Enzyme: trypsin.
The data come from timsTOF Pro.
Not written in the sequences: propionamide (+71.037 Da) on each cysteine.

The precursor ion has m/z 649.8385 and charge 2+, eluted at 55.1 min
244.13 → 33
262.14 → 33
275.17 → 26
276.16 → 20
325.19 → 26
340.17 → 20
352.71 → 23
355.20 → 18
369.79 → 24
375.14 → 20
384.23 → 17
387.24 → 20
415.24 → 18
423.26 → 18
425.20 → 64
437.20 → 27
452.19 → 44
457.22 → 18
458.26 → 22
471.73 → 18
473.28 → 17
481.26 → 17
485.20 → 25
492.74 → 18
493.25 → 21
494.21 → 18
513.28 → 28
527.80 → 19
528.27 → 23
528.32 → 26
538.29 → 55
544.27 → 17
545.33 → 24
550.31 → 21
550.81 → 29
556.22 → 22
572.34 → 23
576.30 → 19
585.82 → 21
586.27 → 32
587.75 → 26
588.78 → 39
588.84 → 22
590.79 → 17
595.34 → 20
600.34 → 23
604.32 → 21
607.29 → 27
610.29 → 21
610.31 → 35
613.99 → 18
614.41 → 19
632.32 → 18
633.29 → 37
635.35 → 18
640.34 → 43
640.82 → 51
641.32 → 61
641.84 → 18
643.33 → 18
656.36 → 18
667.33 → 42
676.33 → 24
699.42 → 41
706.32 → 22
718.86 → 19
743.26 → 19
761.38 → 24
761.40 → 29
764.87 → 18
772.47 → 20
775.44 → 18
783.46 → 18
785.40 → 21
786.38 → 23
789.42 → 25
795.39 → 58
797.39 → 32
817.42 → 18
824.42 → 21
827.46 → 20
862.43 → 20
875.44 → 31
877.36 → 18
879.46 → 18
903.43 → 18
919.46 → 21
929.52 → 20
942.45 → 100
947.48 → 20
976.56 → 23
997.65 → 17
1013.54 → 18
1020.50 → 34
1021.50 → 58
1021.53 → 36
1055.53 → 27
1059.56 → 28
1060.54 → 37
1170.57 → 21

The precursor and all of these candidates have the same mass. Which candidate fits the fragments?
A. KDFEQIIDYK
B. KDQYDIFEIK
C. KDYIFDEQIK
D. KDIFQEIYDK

Answer: D
Count the b and y ions that match: 7 for A, 4 for B, 5 for C and 12 for D.

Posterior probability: 0.99
Peak annotations: y2 262.14, y3 425.20, y4 538.29, y5 667.33, y6 795.39, y7 942.45, y7 2+ 471.73, y8 1055.53, y8 2+ 528.27, y9 1170.57, b2 244.13, b6 761.38, b8-NH3 1020.50, precursor-H2O 2+ 640.82, precursor-NH3 2+ 641.32